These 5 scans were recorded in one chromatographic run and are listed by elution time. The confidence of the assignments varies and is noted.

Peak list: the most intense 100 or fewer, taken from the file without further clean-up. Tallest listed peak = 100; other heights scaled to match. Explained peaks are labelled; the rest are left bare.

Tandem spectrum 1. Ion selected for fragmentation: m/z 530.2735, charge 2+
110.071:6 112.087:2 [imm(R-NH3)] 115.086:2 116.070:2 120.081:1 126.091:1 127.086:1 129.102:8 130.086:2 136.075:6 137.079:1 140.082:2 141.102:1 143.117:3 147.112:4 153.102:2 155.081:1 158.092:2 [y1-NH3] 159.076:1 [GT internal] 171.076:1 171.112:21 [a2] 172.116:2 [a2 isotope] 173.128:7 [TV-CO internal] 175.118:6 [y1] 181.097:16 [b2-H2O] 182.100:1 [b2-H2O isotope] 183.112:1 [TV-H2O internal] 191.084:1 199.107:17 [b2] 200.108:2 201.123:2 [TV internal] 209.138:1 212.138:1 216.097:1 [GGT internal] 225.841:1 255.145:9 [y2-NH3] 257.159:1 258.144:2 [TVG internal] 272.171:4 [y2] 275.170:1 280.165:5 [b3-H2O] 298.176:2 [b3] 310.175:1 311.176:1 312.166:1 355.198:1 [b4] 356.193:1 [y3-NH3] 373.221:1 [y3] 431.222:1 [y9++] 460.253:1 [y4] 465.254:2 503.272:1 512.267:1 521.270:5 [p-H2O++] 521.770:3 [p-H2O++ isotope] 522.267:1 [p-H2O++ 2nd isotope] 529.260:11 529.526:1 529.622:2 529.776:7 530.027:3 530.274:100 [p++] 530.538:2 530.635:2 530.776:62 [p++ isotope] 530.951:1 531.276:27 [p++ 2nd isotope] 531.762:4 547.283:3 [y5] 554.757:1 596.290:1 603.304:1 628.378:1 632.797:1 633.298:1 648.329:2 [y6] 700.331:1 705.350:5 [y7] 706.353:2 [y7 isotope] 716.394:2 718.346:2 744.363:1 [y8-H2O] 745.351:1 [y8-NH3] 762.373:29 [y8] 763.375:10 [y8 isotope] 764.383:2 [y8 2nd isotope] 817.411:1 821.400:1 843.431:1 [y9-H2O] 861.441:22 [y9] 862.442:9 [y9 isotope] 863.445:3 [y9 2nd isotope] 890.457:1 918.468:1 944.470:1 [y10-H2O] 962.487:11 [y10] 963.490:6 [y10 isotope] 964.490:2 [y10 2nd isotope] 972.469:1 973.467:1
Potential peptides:
1) PTVGGTSSTPR [99%]
Matched intensity: 79%
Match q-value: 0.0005

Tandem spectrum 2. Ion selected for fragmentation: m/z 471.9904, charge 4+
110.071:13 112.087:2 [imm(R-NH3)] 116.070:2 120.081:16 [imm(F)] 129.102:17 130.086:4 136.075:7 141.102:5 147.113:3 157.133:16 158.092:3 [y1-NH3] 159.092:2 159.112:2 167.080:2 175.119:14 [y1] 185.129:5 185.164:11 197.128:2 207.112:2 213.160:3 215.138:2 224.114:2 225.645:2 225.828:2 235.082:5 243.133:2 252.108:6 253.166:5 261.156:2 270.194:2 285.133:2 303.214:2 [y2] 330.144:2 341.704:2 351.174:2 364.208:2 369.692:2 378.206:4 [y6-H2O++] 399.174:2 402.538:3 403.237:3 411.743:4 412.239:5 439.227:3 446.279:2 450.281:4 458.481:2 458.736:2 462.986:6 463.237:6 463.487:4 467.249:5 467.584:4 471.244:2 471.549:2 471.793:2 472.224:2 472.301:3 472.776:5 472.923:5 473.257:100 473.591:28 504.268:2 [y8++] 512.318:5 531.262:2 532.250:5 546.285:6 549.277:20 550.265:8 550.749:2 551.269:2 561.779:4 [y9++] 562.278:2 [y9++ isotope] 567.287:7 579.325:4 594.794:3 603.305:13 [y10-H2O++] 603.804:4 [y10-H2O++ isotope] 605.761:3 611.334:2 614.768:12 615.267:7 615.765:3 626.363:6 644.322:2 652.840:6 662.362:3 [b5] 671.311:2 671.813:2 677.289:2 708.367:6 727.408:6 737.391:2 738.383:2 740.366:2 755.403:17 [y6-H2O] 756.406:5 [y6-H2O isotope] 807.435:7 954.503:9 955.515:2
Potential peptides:
1) KFLE(cam)STDSFNNELKR [55%]
2) (cam)-KFLESTDSFNNELKR [5%]

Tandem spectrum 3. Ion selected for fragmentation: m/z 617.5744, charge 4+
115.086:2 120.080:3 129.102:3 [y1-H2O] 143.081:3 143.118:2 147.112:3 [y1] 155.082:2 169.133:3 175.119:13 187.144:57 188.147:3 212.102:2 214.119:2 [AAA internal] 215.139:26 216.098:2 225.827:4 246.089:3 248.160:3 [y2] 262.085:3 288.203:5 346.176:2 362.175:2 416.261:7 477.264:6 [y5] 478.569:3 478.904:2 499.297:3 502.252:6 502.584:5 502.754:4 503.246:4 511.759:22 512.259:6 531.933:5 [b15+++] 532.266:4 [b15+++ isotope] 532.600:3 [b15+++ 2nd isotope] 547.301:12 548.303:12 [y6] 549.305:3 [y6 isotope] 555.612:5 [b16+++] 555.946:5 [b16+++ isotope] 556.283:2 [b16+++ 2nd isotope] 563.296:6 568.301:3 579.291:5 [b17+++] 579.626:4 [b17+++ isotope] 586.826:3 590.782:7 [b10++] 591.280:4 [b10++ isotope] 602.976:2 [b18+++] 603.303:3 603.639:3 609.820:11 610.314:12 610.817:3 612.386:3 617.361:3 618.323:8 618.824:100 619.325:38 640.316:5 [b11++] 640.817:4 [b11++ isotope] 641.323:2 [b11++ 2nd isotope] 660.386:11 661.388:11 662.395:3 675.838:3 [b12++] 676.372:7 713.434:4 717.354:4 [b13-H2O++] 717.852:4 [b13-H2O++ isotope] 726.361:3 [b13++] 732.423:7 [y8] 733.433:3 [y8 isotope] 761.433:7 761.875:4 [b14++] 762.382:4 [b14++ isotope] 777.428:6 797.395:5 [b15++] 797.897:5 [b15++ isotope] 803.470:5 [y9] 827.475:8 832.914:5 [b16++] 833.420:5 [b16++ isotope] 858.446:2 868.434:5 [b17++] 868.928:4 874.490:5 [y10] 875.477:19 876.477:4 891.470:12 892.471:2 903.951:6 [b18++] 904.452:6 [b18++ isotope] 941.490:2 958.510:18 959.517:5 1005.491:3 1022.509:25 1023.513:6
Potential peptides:
1) KVEH(cam)EISEGNVATAAAAALASAATK [25%]
2) K(cam)VEHEISEGNVATAAAAALASAATK [25%]
3) KVEHE(cam)ISEGNVATAAAAALASAATK [10%]
4) KVE(cam)HEISEGNVATAAAAALASAATK [10%]

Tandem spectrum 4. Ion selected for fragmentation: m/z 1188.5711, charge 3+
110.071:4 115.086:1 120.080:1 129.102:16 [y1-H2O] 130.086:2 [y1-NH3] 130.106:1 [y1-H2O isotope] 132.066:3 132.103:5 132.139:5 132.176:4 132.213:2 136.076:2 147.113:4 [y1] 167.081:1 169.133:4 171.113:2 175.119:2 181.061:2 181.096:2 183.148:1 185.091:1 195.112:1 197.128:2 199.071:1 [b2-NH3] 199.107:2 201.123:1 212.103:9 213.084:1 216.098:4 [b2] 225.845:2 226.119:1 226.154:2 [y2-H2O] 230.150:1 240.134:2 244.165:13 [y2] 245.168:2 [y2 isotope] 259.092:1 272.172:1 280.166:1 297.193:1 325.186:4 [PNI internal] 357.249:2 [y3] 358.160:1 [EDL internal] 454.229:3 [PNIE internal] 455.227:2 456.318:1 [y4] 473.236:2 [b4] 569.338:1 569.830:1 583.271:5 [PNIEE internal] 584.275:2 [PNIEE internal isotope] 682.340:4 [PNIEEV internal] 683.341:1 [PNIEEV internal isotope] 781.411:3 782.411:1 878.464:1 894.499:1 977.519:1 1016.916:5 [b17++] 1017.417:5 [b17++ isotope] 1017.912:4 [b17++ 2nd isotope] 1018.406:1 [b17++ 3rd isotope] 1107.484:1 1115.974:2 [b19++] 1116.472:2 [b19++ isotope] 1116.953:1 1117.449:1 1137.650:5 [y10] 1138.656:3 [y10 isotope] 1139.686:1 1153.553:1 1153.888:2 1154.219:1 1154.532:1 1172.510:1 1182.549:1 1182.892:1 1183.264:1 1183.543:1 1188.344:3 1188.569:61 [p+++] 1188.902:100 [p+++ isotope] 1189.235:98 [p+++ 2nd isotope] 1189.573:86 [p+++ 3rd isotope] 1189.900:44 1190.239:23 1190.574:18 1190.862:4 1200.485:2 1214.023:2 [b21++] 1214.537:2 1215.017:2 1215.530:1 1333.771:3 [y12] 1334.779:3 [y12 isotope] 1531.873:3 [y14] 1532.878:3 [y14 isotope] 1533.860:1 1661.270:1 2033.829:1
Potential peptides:
1) SQKEED(-h2o)EQEDLTKDMEDPTPVPNIEEVVLPK [10%]
2) SQKEEDEQED(-h2o)LTKDMEDPTPVPNIEEVVLPK [10%]
3) SQKEEDE(-h2o)QEDLTKDMEDPTPVPNIEEVVLPK [5%]
4) SQKEEDEQE(-h2o)DLTKDMEDPTPVPNIEEVVLPK [5%]

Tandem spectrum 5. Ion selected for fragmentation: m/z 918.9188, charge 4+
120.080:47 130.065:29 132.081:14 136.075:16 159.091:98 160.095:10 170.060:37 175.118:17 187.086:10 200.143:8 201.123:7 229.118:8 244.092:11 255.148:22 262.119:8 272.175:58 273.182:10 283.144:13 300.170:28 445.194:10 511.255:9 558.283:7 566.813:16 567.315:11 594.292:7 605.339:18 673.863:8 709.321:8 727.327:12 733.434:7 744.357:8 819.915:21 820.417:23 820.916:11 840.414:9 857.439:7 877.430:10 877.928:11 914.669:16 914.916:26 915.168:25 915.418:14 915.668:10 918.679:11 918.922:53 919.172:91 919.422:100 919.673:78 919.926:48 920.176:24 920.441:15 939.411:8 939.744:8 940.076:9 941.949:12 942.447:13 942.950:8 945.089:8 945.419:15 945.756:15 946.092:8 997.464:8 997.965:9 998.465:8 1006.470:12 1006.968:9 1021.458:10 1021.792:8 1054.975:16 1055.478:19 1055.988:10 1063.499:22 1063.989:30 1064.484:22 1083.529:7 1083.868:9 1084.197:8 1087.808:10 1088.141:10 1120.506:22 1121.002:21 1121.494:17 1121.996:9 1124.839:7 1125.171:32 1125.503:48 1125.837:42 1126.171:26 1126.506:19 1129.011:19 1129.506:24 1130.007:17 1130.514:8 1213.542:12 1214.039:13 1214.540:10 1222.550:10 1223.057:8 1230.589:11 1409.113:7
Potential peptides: none found

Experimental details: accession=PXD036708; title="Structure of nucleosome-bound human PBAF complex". The sample was sourced from Homo sapiens. Conditions of this sample: strain: Expi293F; material: purified recombinant PBAF complex bound to acetylated nucleosome; treatment: DSS cross-linking with ADP-BeF3. Protein cleavage by trypsin. How were the spectra acquired? On Q Exactive, using HCD.